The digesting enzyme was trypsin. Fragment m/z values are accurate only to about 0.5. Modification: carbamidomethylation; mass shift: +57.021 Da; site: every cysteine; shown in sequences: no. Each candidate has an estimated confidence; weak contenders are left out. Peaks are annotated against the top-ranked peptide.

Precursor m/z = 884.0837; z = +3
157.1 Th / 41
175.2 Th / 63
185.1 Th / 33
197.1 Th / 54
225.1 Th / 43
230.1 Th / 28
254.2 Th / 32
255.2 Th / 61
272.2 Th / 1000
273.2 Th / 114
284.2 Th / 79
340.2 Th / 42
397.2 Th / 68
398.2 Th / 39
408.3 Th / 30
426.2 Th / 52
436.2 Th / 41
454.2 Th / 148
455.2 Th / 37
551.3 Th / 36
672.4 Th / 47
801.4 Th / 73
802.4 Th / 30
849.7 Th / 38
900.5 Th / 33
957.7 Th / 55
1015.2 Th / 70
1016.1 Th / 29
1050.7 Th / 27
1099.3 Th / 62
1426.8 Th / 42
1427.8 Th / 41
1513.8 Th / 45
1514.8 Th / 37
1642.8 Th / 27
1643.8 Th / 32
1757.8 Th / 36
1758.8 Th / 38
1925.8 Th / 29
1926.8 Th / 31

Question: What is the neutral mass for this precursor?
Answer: Multiplying (m/z − 1.00728) by 3 gives a neutral mass of 2649.229 Da.

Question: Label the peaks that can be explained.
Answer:
| m/z | ion |
|---|---|
| 175.2 | y1 |
| 272.2 | y2 |
| 672.4 | y6 |
| 801.4 | y7 |
| 900.5 | y8 |
| 849.7 | y15++ |
| 957.7 | y17++ |
| 1015.2 | y18++ |
| 1050.7 | y19++ |
| 1099.3 | y20++ |
| 225.1 | b2 |
| 340.2 | b3 |
| 397.2 | b4 |
| 454.2 | b5 |
| 551.3 | b6 |
| 157.1 | y1-H2O |
| 254.2 | y2-H2O |
| 255.2 | y2-NH3 |
| 436.2 | b5-H2O |
| 197.1 | a2 |
| 426.2 | a5 |
| 455.2 | b5 13C |
| 802.4 | y7 13C |

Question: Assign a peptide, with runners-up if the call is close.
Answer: [Gln->pyro-Glu]-QLDGGPADESGPRPVQYVESTPDPR (99%)

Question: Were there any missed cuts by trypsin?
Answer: None were missed.

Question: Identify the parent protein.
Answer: MAPK regulated corepressor interacting protein 2 (Mcrip2, Q9CQB2), residues 111 to 135.

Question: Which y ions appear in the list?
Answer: y1, y2, y6, y7, y8, y15, y17, y18, y19 and y20.